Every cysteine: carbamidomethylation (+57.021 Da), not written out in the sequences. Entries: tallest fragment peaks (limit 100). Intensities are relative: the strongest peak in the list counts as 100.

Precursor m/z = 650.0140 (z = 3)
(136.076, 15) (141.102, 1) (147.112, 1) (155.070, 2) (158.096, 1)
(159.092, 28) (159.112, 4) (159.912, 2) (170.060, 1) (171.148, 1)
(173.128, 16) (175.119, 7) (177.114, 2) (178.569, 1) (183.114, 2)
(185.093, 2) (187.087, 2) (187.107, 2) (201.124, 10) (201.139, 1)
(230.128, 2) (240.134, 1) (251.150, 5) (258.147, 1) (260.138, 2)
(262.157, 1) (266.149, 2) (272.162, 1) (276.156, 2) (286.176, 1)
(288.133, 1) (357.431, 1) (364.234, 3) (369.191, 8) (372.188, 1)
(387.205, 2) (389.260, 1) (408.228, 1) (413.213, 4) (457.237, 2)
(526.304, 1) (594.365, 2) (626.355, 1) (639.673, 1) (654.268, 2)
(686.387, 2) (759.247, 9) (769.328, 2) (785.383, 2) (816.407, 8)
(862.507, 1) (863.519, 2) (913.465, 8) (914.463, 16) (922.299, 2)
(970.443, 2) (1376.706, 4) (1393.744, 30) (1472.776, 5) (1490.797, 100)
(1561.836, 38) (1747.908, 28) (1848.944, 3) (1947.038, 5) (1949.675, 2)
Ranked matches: {"VTWAPPPSIDLTNFLVR with a sodium ion in place of a proton (+21.982 Da); the site is not settled": "40%", "anything else": "60%"}
Observed mass: 1947.020 Da
Labelled peaks: 158.096 (y1-NH3); 159.092 (immonium W); 173.128 (a2); 175.119 (y1); 183.114 (b2-H2O); 185.093 (internal-PS); 201.124 (b2); 260.138 (internal-TW-CO); 266.149 (internal-APP); 288.133 (internal-TW); 369.191 (b3-H2O); 387.205 (b3); 862.507 (y7); 1376.706 (y12-NH3); 1393.744 (y12); 1472.776 (y13-H2O); 1490.797 (y13); 1561.836 (y14); 1747.908 (y15); 1848.944 (y16)

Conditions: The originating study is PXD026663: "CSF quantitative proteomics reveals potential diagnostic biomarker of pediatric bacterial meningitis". Sample species: Homo sapiens. Label-free proteomics of cerebrospinal fluid from children with bacterial meningitis, viral meningitis and non-infected hospital controls. The aim is to find proteins that distinguish bacterial meningitis from the other groups as diagnostic biomarkers. Proteolytic enzyme: trypsin. The instrument was Q Exactive. Peaks come from MaxQuant's processed lists, in which most multiply charged fragments are given as 1+.